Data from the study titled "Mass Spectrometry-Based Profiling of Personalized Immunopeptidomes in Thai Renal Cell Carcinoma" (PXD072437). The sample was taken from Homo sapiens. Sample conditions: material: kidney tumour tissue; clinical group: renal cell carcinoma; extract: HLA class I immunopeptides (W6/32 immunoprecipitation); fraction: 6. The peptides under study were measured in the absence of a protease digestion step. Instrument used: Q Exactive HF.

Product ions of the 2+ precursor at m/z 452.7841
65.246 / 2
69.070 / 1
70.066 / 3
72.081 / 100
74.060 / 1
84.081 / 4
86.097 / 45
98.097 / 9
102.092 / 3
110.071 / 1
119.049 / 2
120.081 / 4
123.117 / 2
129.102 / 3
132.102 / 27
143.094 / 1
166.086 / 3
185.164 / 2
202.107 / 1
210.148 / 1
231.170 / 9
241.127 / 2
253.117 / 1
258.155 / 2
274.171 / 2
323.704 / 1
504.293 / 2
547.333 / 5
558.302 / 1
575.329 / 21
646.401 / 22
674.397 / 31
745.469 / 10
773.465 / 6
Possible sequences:
  TRVFAVVI (prob. 0.98)
Elemental formula: C43H73N11O10
Calculated monoisotopic mass: 903.5542 Da
Precursor error: -0.6 ppm
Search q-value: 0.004
Protein match: Collagen alpha-2(VI) chain (COL6A2, P12110)
Taxon: Homo sapiens
Neutral mass: 903.554 Da
Residues the ladder does not order: T1-R2, V3-F4
Explained peaks:
72.081,imm(V)
86.097,imm(L/I)
674.397,b6
132.102,y1
646.401,a6
575.329,b5
745.469,a7
231.170,y2
773.465,b7
547.333,a5
120.081,imm(F)
241.127,b2-NH3
504.293,b4
258.155,b2
74.060,a1
558.302,b5-NH3